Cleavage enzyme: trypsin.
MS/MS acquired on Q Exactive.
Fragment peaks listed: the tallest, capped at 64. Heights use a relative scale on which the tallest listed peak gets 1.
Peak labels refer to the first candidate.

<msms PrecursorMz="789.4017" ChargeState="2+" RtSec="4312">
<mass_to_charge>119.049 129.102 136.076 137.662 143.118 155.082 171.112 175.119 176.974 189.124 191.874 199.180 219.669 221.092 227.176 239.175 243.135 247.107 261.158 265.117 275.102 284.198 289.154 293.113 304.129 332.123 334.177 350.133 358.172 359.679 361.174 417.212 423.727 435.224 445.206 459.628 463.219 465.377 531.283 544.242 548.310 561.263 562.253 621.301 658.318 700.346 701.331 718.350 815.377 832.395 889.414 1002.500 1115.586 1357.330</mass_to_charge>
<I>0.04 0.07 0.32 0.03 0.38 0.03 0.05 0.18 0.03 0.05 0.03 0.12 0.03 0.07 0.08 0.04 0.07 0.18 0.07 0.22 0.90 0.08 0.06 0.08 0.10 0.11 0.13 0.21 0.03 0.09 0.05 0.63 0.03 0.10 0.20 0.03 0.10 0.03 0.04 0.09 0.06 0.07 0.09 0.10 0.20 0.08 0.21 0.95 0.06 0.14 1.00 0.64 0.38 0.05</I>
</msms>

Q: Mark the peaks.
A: 136.076 imm(Y), 143.118 internal GI-CO, 171.112 internal GI, 175.119 y1, 199.180 internal II-CO, 221.092 internal YG, 227.176 internal II, 265.117 a2, 275.102 b2-H2O, 284.198 internal GII, 293.113 b2, 332.123 b3-H2O, 334.177 internal YGI, 350.133 b3, 435.224 a4, 445.206 y8^2+, 463.219 b4, 544.242 internal PPYGE, 621.301 y5, 700.346 y6-H2O, 701.331 y6-NH3, 718.350 y6, 832.395 y7, 889.414 y8, 1002.500 y9, 1115.586 y10

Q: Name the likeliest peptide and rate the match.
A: EYGIIIGNPPYGER, 0.99

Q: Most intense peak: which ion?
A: At m/z 889.414 the ion is y8, which denotes the last 8 residues (GNPPYGER), charge 1+.